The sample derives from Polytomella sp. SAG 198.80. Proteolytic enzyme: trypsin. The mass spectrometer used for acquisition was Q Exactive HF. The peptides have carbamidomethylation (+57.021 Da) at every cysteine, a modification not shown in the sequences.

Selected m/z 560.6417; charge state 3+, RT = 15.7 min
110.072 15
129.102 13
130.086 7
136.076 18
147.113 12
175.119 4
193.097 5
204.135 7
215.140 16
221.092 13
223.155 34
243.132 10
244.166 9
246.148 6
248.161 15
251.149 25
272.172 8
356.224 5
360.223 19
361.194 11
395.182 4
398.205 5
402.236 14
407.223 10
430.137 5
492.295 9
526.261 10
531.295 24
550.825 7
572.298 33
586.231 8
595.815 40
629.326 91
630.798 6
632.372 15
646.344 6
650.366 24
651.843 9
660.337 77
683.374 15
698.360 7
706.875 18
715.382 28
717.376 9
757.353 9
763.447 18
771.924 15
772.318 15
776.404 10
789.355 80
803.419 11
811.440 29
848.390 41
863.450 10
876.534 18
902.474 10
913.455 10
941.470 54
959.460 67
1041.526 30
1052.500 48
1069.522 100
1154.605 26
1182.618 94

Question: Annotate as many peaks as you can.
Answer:
  147.113 y1+ +K
  248.161 y2+ +T
  848.390 y7+
  715.382 y12++
  771.924 y13++ +I
  251.149 b2+ +HI
  492.295 b4+ +QL
  531.295 b9++
  595.815 b10++ +E
  660.337 b11++ +E
  129.102 y1-H2O+
  130.086 y1-NH3+
  706.875 y12-NH3++
  361.194 b3-H2O+
  223.155 a2+
  110.072 imm H

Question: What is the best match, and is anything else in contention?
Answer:
  HIQLAIRNDEELTK	99%

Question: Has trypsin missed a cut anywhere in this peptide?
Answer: Cleavage did not occur after R7; the total is 1.

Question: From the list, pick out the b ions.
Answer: b2, b4, b9, b10 and b11.

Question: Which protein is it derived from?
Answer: Histone H2A (PPAR00522_LOCUS13584, A0A7S0V360, Polytomella parva), residues 82 to 95.